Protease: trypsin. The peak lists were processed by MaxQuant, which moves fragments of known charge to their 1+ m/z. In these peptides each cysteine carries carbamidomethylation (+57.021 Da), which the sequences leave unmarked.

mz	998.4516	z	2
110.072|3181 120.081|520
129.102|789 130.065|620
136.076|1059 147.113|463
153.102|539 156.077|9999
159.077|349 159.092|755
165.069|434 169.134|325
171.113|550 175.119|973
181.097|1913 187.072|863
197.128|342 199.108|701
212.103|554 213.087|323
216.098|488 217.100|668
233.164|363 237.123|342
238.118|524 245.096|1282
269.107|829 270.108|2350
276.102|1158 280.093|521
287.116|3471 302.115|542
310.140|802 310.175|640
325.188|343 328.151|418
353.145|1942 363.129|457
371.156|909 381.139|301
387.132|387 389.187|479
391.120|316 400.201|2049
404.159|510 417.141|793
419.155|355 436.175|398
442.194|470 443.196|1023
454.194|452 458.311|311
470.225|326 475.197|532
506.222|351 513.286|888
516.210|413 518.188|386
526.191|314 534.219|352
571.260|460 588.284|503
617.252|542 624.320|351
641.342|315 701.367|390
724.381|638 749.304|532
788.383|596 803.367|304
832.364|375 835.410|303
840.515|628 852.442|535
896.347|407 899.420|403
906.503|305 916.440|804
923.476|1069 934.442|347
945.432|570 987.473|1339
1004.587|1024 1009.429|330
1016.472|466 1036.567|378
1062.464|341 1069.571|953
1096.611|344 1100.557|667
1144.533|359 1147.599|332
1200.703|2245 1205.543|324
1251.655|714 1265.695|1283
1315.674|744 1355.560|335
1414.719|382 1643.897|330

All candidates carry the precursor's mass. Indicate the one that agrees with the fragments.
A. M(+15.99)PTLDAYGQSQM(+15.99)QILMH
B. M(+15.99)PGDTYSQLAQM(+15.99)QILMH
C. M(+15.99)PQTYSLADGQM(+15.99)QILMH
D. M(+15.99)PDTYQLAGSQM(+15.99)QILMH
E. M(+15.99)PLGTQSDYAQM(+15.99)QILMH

Best fit: B

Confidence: near certain, 98%
Fragment ions:
| m/z | ion |
|---|---|
| 156.077 | y1 |
| 287.116 | y2 |
| 400.201 | y3 |
| 513.286 | y4 |
| 641.342 | y5 |
| 788.383 | y6 |
| 916.440 | y7 |
| 987.473 | y8 |
| 1100.557 | y9 |
| 245.096 | b2 |
| 302.115 | b3 |
| 417.141 | b4 |
| 518.188 | b5 |
| 896.347 | b8 |
| 1009.429 | b9 |
| 1355.560 | b12 |
| 269.107 | y2-H2O |
| 624.320 | y5-NH3 |
| 724.381 | y6-CH4SO |
| 852.442 | y7-CH4SO |
| 899.420 | y7-NH3 |
| 923.476 | y8-CH4SO |
| 1036.567 | y9-CH4SO |
| 1251.655 | y11-CH4SO |
| 1414.719 | y12-CH4SO |
| 181.097 | b2-CH4SO |
| 238.118 | b3-CH4SO |
| 353.145 | b4-CH4SO |
| 454.194 | b5-CH4SO |
| 617.252 | b6-CH4SO |
| 945.432 | b9-CH4SO |
| 1016.472 | b10-CH4SO |
| 1062.464 | b10-H2O |
| 1144.533 | b11-CH4SO |
| 217.100 | a2 |
| 270.108 | PGD internal |
| 371.156 | PGDT internal |
| 389.187 | M(+15.99)QI internal |
| 404.159 | QM(+15.99)Q internal |
| 475.197 | AQM(+15.99)Q internal |
| 534.219 | PGDTY internal |
| 110.072 | H immonium |
| 136.076 | Y immonium |